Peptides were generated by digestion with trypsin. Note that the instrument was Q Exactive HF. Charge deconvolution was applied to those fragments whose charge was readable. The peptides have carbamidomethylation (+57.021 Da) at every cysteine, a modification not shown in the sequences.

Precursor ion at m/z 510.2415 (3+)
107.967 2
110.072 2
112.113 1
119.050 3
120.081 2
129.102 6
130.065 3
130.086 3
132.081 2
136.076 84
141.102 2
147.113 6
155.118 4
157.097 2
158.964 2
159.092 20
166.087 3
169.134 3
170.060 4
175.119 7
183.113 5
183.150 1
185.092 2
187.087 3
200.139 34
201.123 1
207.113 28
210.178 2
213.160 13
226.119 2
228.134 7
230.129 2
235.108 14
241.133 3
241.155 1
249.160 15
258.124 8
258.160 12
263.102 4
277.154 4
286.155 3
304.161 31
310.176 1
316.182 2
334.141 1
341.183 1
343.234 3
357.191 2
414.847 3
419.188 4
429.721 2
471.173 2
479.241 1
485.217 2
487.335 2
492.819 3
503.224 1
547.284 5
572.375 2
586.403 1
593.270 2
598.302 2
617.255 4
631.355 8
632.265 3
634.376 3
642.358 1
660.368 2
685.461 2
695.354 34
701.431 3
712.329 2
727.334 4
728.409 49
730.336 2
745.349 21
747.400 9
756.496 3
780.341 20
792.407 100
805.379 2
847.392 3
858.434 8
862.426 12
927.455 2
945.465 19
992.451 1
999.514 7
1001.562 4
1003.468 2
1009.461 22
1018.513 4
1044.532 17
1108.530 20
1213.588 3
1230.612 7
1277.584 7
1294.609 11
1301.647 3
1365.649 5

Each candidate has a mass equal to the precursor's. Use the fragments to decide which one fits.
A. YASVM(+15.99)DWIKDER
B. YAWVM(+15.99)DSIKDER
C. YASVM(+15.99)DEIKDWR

B.

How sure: secure
Explained peaks: 136.076 is Imm-Y, 304.161 is y2+, 207.113 is a2+, 1009.461 is y8+, 159.092 is Imm-W, 1108.530 is y9+, 945.465 is y8-CH4SO+, 1044.532 is y9-CH4SO+, 235.108 is b2+, 862.426 is y7+, 1294.609 is y10+, 747.400 is y6+, 1230.612 is y10-CH4SO+, 1277.584 is y10-NH3+, 175.119 is y1+, 1365.649 is y11+, 547.284 is y4+, 419.188 is y3+, 1301.647 is y11-CH4SO+, 660.368 is y5+, 357.191 is int AWV, 642.358 is y5-H2O+